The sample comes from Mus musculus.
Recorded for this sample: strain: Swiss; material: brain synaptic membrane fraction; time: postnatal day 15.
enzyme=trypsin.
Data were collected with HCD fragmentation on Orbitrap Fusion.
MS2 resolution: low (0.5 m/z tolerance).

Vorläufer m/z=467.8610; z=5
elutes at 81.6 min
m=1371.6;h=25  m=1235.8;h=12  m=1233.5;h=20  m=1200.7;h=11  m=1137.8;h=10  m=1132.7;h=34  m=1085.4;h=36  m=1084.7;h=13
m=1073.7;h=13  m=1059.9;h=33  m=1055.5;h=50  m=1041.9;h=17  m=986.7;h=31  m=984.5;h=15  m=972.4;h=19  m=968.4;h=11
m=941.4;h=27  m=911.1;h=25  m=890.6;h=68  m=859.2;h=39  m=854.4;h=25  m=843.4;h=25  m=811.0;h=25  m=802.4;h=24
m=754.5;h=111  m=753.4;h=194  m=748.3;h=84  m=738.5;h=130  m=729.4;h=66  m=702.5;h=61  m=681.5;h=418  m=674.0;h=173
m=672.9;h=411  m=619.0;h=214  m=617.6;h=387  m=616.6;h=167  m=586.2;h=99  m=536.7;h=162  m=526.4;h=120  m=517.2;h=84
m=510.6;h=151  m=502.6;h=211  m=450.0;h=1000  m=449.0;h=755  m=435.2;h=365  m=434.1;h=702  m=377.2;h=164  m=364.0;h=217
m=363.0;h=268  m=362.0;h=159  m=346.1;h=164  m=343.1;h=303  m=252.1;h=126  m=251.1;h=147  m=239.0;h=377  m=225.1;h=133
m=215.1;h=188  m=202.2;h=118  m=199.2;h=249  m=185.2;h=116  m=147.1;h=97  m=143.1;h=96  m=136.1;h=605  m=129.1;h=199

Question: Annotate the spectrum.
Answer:
y1-H2O 129.1
imm(Y) 136.1
y1 147.1
b3 343.1
y6++ 377.2
y8++ 502.6
y4 517.2
y10++ 617.6
y11++ 681.5
b6 748.3
y6 753.4
y6 M+1 754.5
b7-H2O 843.4
y14++ 859.2
y7 890.6
b9-NH3 1085.4
y9 1132.7
y10 1233.5

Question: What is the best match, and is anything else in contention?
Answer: QDVIYELIQTELHHVRTLK, 0.99